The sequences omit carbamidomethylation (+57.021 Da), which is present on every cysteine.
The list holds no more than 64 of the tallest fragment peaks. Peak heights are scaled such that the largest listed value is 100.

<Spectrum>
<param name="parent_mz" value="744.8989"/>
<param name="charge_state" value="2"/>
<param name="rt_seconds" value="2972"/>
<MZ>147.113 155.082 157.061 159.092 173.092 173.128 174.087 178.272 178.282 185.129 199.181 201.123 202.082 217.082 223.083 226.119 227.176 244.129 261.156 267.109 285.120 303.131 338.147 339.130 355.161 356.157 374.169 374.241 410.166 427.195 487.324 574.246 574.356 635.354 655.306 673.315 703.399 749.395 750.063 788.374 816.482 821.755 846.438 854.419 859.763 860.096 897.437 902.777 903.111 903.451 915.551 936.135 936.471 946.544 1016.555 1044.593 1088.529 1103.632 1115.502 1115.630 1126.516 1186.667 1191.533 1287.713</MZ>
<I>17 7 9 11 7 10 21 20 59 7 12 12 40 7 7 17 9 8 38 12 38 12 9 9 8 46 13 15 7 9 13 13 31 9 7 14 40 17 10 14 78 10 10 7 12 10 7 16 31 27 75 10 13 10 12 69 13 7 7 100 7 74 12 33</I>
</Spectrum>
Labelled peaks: 147.113 -> y1; 261.156 -> y2; 374.241 -> y3; 487.324 -> y4; 574.356 -> y5; 703.399 -> y6; 816.482 -> y7; 915.551 -> y8; 1044.593 -> y9; 1115.630 -> y10; 1186.667 -> y11; 1287.713 -> y12; 202.082 -> b2; 303.131 -> b3; 374.169 -> b4; 574.246 -> b6; 673.315 -> b7; 244.129 -> y2-NH3; 635.354 -> y12-H2O++; 285.120 -> b3-H2O; 356.157 -> b4-H2O; 427.195 -> b5-H2O; 655.306 -> b7-H2O; 897.437 -> b9-H2O; 174.087 -> a2; 155.082 -> int(TA-H2O); 173.092 -> int(TA); 173.128 -> int(SL-CO); 199.181 -> int(LI-CO); 201.123 -> int(SL); 217.082 -> int(ES); 227.176 -> int(LI)
Leading candidate: NSTAAEVIESLINK
Match confidence: 99%
Calculated monoisotopic mass: 1487.7831 Da; Backbone bonds with an ion: 12 of 13; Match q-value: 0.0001; Source protein: Unconventional myosin-IXa (MYO9A, B2RTY4); Observed mass: 1487.783 Da; Residues whose order the peaks leave open: N1-S2

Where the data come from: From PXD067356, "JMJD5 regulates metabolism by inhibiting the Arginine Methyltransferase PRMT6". Species in the dataset: Homo sapiens and Mus musculus. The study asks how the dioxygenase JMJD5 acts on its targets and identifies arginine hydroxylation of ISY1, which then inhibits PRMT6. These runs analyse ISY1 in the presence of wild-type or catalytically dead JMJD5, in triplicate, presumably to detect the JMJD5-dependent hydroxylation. Experimental condition: genotype: JMJD5 wild type. Enzyme used for proteolysis: trypsin. Acquisition details: instrument Orbitrap Fusion Lumos, fragmentation HCD.